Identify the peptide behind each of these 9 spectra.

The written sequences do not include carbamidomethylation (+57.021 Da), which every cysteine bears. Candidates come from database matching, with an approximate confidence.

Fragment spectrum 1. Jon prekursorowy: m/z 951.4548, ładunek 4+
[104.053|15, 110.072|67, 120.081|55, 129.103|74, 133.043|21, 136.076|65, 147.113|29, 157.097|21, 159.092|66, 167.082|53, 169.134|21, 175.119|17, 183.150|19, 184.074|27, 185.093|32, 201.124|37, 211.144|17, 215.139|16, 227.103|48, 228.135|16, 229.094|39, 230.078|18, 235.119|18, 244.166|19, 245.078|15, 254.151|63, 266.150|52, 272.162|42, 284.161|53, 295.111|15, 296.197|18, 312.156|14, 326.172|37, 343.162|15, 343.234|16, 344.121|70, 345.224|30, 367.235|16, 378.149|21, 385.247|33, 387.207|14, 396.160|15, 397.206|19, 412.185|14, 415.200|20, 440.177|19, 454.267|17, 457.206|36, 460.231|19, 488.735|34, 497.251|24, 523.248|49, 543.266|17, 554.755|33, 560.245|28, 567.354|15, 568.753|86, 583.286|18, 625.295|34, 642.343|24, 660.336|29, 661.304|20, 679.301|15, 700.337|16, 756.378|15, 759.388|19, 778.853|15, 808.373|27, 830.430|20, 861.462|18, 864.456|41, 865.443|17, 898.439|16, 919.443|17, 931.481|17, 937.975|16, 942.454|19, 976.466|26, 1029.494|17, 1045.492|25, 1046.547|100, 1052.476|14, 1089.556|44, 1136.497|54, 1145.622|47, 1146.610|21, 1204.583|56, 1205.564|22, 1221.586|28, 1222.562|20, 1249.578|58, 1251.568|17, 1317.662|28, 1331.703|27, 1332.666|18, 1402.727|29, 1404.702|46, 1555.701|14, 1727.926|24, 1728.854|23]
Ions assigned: 104.053 (immonium M) | 110.072 (immonium H) | 120.081 (immonium F) | 129.103 (y1-H2O) | 133.043 (immonium C(cam)) | 136.076 (immonium Y) | 147.113 (y1) | 159.092 (immonium W) | 266.150 (int. PSV-H2O) | 284.161 (int. PSV) | 326.172 (int. PEV) | 378.149 (int. MYT-H2O) | 396.160 (int. MYT) | 397.206 (int. PEVA) | 412.185 (int. YTF) | 415.200 (int. PSVM) | 460.231 (b8^2) | 488.735 (b9^2) | 543.266 (b5) | 560.245 (b10-NH3^2) | 568.753 (b10^2) | 583.286 (int. PEVAW) | 625.295 (b11^2) | 642.343 (b6) | 756.378 (b7) | 861.462 (y7) | 864.456 (y15^2) | 919.443 (b8) | 937.975 (y16^2) | 976.466 (b9) | 1046.547 (y9) | 1136.497 (b10) | 1145.622 (y10) | 1221.586 (a11) | 1249.578 (b11) | 1331.703 (y11) | 1402.727 (y12) | 1404.702 (y24-H2O^2) | 1727.926 (y15)
Peptide call: KGYGHVNYGCIPSVMYTFPEVAWVGQSEQELKK picked at isotope +1
P(correct): 0.85
Could also be: anything else (0.15)
Bond coverage: 15 of 32 | Precursor neutral mass: 3801.790 Da (M+1 peak)

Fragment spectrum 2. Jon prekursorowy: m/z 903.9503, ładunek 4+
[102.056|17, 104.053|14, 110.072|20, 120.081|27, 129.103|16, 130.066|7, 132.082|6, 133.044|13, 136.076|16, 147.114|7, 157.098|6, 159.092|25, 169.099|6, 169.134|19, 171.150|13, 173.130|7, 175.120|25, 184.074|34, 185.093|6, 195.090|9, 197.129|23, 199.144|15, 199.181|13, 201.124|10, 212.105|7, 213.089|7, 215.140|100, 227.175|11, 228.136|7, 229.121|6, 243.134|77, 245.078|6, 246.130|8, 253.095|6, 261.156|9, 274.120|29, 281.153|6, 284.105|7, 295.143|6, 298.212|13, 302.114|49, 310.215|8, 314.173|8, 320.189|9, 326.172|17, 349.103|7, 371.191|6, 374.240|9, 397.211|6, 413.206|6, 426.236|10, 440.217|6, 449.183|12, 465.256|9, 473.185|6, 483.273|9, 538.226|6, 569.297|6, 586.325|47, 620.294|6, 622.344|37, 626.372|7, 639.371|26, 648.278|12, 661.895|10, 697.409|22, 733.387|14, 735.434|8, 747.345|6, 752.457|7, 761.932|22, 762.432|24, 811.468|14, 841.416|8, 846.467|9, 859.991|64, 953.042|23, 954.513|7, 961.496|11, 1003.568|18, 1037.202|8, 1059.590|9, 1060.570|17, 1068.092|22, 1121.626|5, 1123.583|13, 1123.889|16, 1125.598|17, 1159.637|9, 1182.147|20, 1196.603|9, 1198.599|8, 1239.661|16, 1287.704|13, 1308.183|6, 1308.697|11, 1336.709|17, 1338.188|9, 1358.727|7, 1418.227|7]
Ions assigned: 102.056 (immonium E) | 104.053 (immonium M) | 110.072 (immonium H) | 133.044 (immonium C(cam)) | 136.076 (immonium Y) | 157.098 (int. SP-CO) | 159.092 (immonium W) | 169.134 (int. PV-CO) | 173.130 (int. TV-CO) | 175.120 (y1) | 185.093 (int. SP) | 195.090 (int. GH) | 197.129 (int. PV) | 199.181 (int. II-CO) | 201.124 (int. TV) | 212.105 (int. PN) | 215.140 (a2) | 227.175 (int. II) | 229.121 (int. DL) | 243.134 (b2) | 245.078 (int. DE) | 253.095 (int. HD) | 274.120 (int. SW) | 314.173 (b3) | 320.189 (y5^2) | 326.172 (int. PVE) | 349.103 (int. GMC) | 371.191 (b4) | 397.211 (int. PVEA) | 413.206 (int. SPVE) | 465.256 (int. PPNR) | 622.344 (y5-NH3) | 626.372 (y10^2) | 639.371 (y5) | 661.895 (y11^2) | 697.409 (y12^2) | 735.434 (y6-NH3) | 752.457 (y6) | 761.932 (y13^2) | 762.432 (y13^2 iso1) | 811.468 (y14^2) | 859.991 (y15^2) | 953.042 (y17^2) | 1003.568 (y18^2) | 1068.092 (y19^2) | 1121.626 (y9-NH3) | 1125.598 (y20^2) | 1182.147 (y21^2) | 1239.661 (y22^2) | 1308.183 (y23^2) | 1336.709 (y24^2) | 1418.227 (y25^2)
Peptide call: LEAGMCLYGHDLDETVSPVEAALSWIIPPNRR picked at isotope +3
P(correct): 0.99
Bond coverage: 21 of 31 | Precursor neutral mass: 3611.772 Da (M+3 peak)

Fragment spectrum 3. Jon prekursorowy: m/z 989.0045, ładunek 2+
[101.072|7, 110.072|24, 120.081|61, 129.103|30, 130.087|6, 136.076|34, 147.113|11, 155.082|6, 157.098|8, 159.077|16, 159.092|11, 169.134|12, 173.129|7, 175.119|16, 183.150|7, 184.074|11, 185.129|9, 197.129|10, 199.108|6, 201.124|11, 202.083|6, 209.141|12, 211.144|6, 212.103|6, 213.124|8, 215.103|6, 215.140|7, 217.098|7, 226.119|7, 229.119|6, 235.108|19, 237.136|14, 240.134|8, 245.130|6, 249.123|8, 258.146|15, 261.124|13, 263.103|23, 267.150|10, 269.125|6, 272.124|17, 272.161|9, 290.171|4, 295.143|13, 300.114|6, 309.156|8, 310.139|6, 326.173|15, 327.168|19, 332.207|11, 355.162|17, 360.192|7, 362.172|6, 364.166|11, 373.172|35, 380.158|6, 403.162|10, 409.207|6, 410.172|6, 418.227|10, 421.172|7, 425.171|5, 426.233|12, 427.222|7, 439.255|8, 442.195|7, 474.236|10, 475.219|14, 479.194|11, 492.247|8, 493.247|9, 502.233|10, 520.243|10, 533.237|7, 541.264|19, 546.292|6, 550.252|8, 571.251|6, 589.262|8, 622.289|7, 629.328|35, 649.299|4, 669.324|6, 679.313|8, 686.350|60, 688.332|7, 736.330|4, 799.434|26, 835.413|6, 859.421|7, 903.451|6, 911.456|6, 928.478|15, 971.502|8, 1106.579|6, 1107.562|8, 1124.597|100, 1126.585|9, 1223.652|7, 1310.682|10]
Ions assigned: 120.081 (immonium F) | 129.103 (y1-H2O) | 130.087 (y1-NH3) | 147.113 (y1) | 155.082 (int. GP) | 157.098 (int. GV) | 159.077 (b2) | 169.134 (int. VP-CO) | 197.129 (int. VP) | 201.124 (int. VE-CO) | 212.103 (int. PN) | 215.103 (int. VD) | 217.098 (int. FS-H2O) | 229.119 (int. VE) | 235.108 (int. FS) | 240.134 (b3-H2O) | 258.146 (b3) | 263.103 (int. DF) | 267.150 (int. FF-CO) | 269.125 (int. GPN) | 272.124 (int. GVD) | 272.161 (y2-H2O) | 290.171 (y2) | 295.143 (int. FF) | 326.173 (int. PVE) | 355.162 (b4-H2O) | 362.172 (int. VDF) | 373.172 (b4) | 410.172 (int. DFF) | 418.227 (y4) | 439.255 (int. PVEL) | 492.247 (a5) | 502.233 (b5-H2O) | 520.243 (b5) | 629.328 (y6) | 649.299 (b6-H2O) | 669.324 (y7-NH3) | 686.350 (y7) | 736.330 (b7-H2O) | 799.434 (y8) | 911.456 (y9-NH3) | 928.478 (y9) | 1106.579 (y11-H2O) | 1107.562 (y11-NH3) | 1124.597 (y11) | 1223.652 (y12)
Peptide call: TGVDFFSVPVELGPNGAE(me)K
P(correct): 0.90
Bond coverage: 13 of 18 | Precursor neutral mass: 1975.994 Da

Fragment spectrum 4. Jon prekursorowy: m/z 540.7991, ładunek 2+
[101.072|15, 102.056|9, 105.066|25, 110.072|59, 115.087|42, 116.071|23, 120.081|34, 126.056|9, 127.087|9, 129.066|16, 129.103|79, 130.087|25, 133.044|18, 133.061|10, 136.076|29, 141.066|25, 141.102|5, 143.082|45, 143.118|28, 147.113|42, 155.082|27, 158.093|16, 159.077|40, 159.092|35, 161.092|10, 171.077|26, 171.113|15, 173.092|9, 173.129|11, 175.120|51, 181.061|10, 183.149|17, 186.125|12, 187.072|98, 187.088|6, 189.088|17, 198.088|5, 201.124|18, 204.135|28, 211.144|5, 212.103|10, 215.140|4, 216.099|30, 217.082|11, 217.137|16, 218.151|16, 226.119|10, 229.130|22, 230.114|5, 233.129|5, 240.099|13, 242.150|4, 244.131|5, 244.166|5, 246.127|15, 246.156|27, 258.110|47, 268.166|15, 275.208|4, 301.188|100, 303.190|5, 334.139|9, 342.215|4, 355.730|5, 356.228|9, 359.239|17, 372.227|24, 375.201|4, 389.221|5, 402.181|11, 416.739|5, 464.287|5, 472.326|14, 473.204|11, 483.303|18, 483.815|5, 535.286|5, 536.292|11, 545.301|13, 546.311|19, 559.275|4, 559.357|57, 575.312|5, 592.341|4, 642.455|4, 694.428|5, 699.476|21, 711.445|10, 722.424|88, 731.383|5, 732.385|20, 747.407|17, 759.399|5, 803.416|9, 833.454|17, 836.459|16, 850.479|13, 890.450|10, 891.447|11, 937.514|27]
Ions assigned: 101.072 (immonium Q) | 115.087 (a2) | 136.076 (immonium Y) | 143.082 (b2) | 158.093 (y1-NH3) | 175.120 (y1) | 212.103 (b3-H2O) | 229.130 (y2-NH3) | 230.114 (b3) | 246.156 (y2) | 342.215 (y3-NH3) | 359.239 (y3) | 416.739 (y7-H2O^2) | 472.326 (y4) | 559.357 (y5) | 722.424 (y6) | 833.454 (y7-NH3) | 850.479 (y7) | 937.514 (y8)
Peptide call: AASQYSLLAR picked at isotope +1
P(correct): 0.99
Bond coverage: 8 of 9 | Precursor neutral mass: 1079.584 Da (M+1 peak)

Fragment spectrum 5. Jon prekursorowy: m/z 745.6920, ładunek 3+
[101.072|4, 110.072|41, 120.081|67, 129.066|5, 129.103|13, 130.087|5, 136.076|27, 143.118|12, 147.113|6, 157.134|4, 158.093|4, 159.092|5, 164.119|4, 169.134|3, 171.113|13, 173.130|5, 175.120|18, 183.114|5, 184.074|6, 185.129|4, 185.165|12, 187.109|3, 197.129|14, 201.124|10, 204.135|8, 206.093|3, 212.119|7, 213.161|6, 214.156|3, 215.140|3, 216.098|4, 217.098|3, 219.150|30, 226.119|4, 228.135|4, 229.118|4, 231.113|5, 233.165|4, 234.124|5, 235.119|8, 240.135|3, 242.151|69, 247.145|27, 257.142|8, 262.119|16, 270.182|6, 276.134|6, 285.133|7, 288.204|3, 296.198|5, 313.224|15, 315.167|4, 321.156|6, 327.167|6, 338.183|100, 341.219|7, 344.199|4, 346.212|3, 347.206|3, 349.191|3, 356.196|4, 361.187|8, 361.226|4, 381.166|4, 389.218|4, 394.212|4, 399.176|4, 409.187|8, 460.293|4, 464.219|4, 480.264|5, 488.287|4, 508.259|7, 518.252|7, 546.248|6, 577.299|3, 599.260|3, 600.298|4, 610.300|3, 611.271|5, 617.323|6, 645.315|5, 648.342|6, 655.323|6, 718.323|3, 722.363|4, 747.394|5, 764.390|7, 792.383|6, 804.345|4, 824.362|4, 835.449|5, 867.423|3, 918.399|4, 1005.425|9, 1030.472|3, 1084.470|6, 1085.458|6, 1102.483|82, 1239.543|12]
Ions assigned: 101.072 (a2) | 110.072 (immonium H) | 120.081 (immonium F) | 129.066 (b2) | 136.076 (immonium Y) | 143.118 (int. GL-CO) | 158.093 (y1-NH3) | 171.113 (int. GL) | 175.120 (y1) | 185.165 (int. LV-CO) | 213.161 (int. LV) | 214.156 (a3) | 219.150 (int. VF-CO) | 234.124 (int. FN-CO) | 235.119 (int. HP) | 242.151 (b3) | 247.145 (int. VF) | 257.142 (int. FH-CO) | 262.119 (int. FN) | 270.182 (int. GLV) | 285.133 (int. FH) | 313.224 (a4) | 321.156 (y2-NH3) | 338.183 (y2) | 341.219 (b4) | 346.212 (int. VFV) | 361.187 (int. VFN) | 394.212 (int. FVF) | 399.176 (int. NFH) | 409.187 (int. FNF) | 460.293 (a5) | 488.287 (b5) | 508.259 (int. FVFN) | 546.248 (int. FNFH) | 611.271 (y10-H2O^2) | 804.345 (y6) | 824.362 (y13^2) | 918.399 (y7) | 1005.425 (y8) | 1030.472 (b18^2) | 1084.470 (y9-H2O) | 1085.458 (y9-NH3) | 1102.483 (y9) | 1239.543 (y10)
Peptide call: AGLVFVFNFHPSNSYTDYR picked at isotope +1
P(correct): 0.98
Bond coverage: 12 of 18 | Precursor neutral mass: 2234.054 Da (M+1 peak)

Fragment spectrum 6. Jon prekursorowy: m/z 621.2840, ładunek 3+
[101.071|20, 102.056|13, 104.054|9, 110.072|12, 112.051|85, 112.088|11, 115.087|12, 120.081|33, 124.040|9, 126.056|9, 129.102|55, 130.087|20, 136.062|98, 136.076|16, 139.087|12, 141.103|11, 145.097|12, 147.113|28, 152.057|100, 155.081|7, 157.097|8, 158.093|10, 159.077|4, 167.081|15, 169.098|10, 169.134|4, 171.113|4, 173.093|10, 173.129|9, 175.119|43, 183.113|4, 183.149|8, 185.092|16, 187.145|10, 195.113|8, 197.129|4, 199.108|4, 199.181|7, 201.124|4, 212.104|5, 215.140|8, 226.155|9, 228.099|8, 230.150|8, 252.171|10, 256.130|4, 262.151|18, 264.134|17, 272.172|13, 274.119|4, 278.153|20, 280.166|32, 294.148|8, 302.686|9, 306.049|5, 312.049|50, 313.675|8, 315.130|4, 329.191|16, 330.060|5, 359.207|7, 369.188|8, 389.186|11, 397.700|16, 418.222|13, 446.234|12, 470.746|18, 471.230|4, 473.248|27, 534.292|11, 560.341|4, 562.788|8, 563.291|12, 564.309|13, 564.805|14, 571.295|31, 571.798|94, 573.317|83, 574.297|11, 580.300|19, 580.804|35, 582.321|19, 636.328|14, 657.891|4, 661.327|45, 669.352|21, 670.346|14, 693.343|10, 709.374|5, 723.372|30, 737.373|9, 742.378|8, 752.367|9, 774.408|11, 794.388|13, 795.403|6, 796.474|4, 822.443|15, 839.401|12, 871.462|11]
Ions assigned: 101.071 (immonium Q) | 104.054 (immonium M) | 112.088 (immonium R-NH3) | 129.102 (y1-H2O) | 130.087 (y1-NH3) | 145.097 (a2) | 147.113 (y1) | 155.081 (b2-H2O) | 173.093 (b2) | 278.153 (y2) | 329.191 (b3) | 369.188 (b8-H3PO4^2) | 397.700 (b9-H3PO4^2) | 636.328 (y6) | 723.372 (y7) | 737.373 (b8-H3PO4) | 794.388 (b9-H3PO4) | 822.443 (y8)
Peptide call: TARPGS(ph)GQGM(ox)VSSASIMK picked at isotope +1
P(correct): 0.85
Could also be: anything else (0.15)
Bond coverage: 7 of 17 | Precursor neutral mass: 1860.830 Da (M+1 peak)

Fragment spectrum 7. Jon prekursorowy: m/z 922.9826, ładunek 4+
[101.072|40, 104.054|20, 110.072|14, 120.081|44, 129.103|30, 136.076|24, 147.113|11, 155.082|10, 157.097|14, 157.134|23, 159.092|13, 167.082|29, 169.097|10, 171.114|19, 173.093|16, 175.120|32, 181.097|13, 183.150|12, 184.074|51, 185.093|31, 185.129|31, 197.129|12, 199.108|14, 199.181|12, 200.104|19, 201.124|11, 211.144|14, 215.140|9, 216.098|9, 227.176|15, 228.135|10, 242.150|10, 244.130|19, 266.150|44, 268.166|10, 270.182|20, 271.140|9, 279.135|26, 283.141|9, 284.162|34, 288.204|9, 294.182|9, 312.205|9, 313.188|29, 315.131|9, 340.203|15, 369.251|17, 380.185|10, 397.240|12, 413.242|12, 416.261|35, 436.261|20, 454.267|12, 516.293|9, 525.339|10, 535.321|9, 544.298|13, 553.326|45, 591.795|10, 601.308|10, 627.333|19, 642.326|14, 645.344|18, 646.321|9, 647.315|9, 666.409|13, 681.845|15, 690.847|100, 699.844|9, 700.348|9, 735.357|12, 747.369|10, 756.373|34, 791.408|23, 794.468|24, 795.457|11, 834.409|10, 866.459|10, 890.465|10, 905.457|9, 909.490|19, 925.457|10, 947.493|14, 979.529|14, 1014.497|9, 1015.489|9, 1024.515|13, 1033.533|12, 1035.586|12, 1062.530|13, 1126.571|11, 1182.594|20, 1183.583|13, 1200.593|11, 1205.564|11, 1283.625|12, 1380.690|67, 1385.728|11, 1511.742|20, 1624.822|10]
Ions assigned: 101.072 (immonium Q) | 104.054 (immonium M) | 110.072 (immonium H) | 120.081 (immonium F) | 129.103 (int. GV-CO) | 157.097 (int. GV) | 157.134 (a2) | 159.092 (immonium W) | 167.082 (int. PS-H2O) | 171.114 (int. LG) | 175.120 (y1) | 181.097 (int. PT-H2O) | 183.150 (int. LP-CO) | 185.093 (int. PS) | 185.129 (b2) | 197.129 (int. TL-H2O) | 199.108 (int. PT) | 199.181 (int. LL-CO) | 200.104 (int. AQ) | 211.144 (int. LP) | 215.140 (int. TL) | 227.176 (int. LL) | 242.150 (int. QL) | 266.150 (int. PSV-H2O) | 270.182 (int. VLG) | 271.140 (int. AQA) | 284.162 (int. PSV) | 288.204 (y2) | 313.188 (b3) | 315.131 (int. QAD) | 369.251 (int. VLGV) | 416.261 (y4) | 454.267 (int. PSVLG) | 553.326 (y5) | 591.795 (y11^2) | 627.333 (y18^3) | 642.326 (y12^2) | 646.321 (b6) | 666.409 (y6) | 681.845 (y13-H2O^2) | 690.847 (y13^2) | 699.844 (b12^2) | 700.348 (b12^2 iso1) | 747.369 (b13-H2O^2) | 756.373 (b13^2) | 794.468 (y7) | 834.409 (y16^2) | 909.490 (y8) | 1014.497 (b9) | 1024.515 (y9) | 1182.594 (y11) | 1200.593 (b10) | 1283.625 (y12) | 1380.690 (y13) | 1511.742 (b13) | 1624.822 (b14)
Peptide call: IAQADFPDRWPTLLPSVLGVMPTGTDDQLHGALR picked at isotope +1
P(correct): 0.99
Bond coverage: 21 of 33 | Precursor neutral mass: 3687.901 Da (M+1 peak)

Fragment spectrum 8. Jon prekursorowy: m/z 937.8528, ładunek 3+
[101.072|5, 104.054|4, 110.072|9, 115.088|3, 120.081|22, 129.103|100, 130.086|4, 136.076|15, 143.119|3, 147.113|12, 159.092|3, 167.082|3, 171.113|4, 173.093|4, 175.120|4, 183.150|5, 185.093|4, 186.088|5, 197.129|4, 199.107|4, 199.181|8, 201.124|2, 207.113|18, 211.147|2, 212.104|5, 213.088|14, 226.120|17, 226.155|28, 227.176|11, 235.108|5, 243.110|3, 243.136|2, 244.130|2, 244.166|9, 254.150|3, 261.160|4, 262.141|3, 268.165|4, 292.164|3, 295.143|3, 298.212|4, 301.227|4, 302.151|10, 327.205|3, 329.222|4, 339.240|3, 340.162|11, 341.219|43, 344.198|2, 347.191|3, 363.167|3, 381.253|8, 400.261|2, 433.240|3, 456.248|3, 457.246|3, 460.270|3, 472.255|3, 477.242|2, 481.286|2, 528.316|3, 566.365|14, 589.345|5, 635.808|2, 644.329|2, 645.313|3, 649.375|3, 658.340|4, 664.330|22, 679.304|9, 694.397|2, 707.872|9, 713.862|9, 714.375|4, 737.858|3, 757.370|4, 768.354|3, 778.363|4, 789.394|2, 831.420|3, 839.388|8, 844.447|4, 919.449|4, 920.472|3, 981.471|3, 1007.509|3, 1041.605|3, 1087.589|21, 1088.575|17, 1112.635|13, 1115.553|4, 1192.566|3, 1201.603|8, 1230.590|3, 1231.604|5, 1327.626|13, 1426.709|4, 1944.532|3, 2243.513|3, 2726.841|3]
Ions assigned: 101.072 (immonium Q) | 120.081 (immonium F) | 129.103 (y1-H2O) | 130.086 (y1-NH3) | 136.076 (immonium Y) | 147.113 (y1) | 171.113 (y3^2) | 207.113 (a2) | 226.155 (y2-H2O) | 235.108 (b2) | 244.166 (y2) | 327.205 (int. KPT) | 339.240 (int. PIK) | 341.219 (y3) | 363.167 (int. TFN) | 472.255 (int. FNLP) | 566.365 (y5) | 1041.605 (y9)
Peptide call: AYKPTPIKESDALGQVATFNLPKPPK picked at isotope +1
P(correct): 0.85
Could also be: anything else (0.15)
Bond coverage: 6 of 25 | Precursor neutral mass: 2810.537 Da (M+1 peak)

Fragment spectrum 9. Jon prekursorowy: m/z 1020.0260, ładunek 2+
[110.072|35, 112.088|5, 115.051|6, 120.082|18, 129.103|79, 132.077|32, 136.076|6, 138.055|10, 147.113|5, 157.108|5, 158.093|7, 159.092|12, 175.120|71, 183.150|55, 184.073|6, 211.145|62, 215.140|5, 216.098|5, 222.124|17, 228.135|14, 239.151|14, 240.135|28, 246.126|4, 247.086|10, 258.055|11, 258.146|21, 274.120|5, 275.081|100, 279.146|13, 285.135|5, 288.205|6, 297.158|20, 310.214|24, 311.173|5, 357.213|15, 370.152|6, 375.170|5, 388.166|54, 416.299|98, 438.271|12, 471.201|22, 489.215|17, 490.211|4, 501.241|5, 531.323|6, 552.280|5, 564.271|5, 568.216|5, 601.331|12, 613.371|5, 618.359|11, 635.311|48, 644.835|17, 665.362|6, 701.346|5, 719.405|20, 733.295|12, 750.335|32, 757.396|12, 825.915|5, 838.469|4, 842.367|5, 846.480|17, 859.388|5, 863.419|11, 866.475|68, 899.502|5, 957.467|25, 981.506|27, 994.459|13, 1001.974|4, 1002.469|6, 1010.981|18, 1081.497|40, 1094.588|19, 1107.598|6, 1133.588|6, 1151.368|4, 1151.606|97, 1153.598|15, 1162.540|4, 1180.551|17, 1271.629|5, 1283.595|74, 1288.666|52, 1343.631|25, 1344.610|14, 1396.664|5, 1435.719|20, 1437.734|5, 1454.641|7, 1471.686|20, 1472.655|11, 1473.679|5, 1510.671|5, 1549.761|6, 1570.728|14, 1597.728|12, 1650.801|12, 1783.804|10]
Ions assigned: 112.088 (immonium R-NH3) | 136.076 (immonium Y) | 157.108 (y1-H2O) | 158.093 (y1-NH3) | 175.120 (y1) | 216.098 (int. AGS) | 240.135 (b2-H2O) | 258.146 (b2) | 310.214 (int. PIV) | 438.271 (int. PIVQ) | 489.215 (y10-NH3^2) | 564.271 (y6) | 601.331 (int. PIVQY) | 635.311 (y7) | 750.335 (y8) | 757.396 (b14-H2O^2) | 863.419 (y9) | 994.459 (y10) | 1081.497 (y11) | 1162.540 (y12-H2O) | 1180.551 (y12) | 1343.631 (y13) | 1454.641 (y14-NH3) | 1471.686 (y14) | 1570.728 (y15)
Peptide call: EKPIVQYVSMIDAGSTGSR picked at isotope +1
P(correct): 0.98
Bond coverage: 12 of 18 | Precursor neutral mass: 2038.037 Da (M+1 peak)

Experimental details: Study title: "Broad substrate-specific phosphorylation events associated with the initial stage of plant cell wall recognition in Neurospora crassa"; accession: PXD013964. The sample originates from Neurospora crassa. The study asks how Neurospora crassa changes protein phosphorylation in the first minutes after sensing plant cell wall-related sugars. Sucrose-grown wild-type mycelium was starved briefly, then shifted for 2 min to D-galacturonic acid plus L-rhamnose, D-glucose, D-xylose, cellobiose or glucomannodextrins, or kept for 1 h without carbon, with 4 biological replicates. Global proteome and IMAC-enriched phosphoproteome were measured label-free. Cleaved with trypsin. MS instrument: Q Exactive.